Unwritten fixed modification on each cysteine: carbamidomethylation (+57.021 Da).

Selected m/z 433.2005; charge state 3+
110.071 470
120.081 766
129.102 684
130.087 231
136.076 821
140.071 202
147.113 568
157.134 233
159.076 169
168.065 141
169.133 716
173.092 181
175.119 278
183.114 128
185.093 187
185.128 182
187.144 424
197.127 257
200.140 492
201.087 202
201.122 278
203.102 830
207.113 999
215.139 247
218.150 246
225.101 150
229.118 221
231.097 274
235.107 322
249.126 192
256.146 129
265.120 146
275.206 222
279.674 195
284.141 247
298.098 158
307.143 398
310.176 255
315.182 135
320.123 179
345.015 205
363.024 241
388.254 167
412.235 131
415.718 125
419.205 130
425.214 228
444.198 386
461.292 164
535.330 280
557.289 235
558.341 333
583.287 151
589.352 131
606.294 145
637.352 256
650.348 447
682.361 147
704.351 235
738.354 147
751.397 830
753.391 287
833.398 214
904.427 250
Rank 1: TEYAEFLHCK
P(correct): 99%
Modifications: only the fixed ones
Molecular formula: C58H84N14O18S
Monoisotopic mass: 1296.5809 Da
Precursor mass error: -0.9 ppm
Precursor neutral mass: 1296.580 Da
Marked peaks: 203.102 a2, 136.076 imm Y, 120.081 imm F, 129.102 y1-H2O, 147.113 y1, 110.071 imm H, 307.143 y2, 444.198 y3, 231.097 b2, 904.427 y7, 557.289 y4, 704.351 y5, 130.087 y1-NH3, 833.398 y6

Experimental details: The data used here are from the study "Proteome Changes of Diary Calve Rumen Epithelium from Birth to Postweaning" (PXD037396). Biological source: Bos taurus. Experimental condition: strain: Holstein; material: rumen epithelium. The proteins underwent trypsin digestion. Spectra were acquired by HCD fragmentation; the instrument was Q Exactive HF.